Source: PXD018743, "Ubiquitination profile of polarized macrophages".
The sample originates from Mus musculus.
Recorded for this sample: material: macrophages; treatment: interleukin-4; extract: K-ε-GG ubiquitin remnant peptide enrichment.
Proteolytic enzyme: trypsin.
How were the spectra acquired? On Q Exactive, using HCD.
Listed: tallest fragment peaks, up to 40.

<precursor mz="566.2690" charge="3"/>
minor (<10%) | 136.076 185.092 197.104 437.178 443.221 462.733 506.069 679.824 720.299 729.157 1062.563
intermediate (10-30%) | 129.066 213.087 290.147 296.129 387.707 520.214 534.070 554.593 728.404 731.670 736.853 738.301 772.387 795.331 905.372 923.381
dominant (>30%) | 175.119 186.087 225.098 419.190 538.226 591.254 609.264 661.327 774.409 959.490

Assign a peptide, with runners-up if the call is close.
HSPDTAEGQLK[GG]EDR [99%]

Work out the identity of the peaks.
y1 175.119; int SP 185.092; int GQ 186.087; a2 197.104; int PD 213.087; b2 225.098; y2 290.147; b6-H2O++ 296.129; y5++ 387.707; y3 419.190; b4 437.178; y6-NH3++ 443.221; b5-H2O 520.214; b5 538.226; b6-H2O 591.254; b6 609.264; y4 661.327; b7-H2O 720.299; y12++ 736.853; b7 738.301; y5 774.409; b8 795.331; b9-H2O 905.372; b9 923.381; y7 959.490

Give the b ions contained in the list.
b2, b4, b5, b6, b7, b8 and b9.

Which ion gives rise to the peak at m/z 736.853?
The ion observed at m/z 736.853 is y12++. It represents the last 12 residues (PDTAEGQLKEDR), charge 2+.

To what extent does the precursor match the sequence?
Theory gives m/z 566.2677; the error is then +2.3 ppm.

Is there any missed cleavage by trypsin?
Missed cleavages: none.